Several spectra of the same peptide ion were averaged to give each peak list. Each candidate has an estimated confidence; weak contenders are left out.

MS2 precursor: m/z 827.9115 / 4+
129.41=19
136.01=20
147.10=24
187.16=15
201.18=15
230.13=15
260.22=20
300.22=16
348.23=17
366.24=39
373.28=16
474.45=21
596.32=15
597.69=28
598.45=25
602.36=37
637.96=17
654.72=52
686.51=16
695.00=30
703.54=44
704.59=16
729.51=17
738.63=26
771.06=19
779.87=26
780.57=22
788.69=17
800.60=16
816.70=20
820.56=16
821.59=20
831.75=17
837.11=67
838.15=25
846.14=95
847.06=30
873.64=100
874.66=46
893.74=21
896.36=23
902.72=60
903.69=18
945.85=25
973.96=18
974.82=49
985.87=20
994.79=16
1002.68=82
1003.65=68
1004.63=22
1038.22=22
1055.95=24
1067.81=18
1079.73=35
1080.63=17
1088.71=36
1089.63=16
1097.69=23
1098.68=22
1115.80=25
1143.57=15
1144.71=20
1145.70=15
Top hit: EVHPSLHGSNSENSTNISDSTLEGLTQTILK
Confidence in the match: 99%
Calculated monoisotopic mass: 3307.6168 Da; Order not shown by the fragments: E1-H3, P4-H7, G8-E12, T15-N16, S18-T21, T26-Q27
Peaks accounted for:
147.10 → y1
201.18 → a2
260.22 → y2
348.23 → b3-H2O
366.24 → b3
373.28 → y3
474.45 → y4
602.36 → y5 or b17 3+
637.96 → b12 2+
686.51 → y6-NH3
695.00 → b13 2+
703.54 → y6
704.59 → y6 iso1
738.63 → b14 2+
800.60 → b7
816.70 → y7
837.11 → b16-H2O 2+
846.14 → b16 2+
873.64 → y8
874.66 → y8 iso1
893.74 → b17-H2O 2+
902.72 → b17 2+
1002.68 → y9
1038.22 → b20-H2O 2+
1088.71 → b21-H2O 2+
1097.69 → b21 2+ or y10-H2O
1115.80 → y10

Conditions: The sample was taken from Zea mays. The peptide ions were fragmented by HCD. Fragment masses are of low resolution, good to about 0.5 m/z.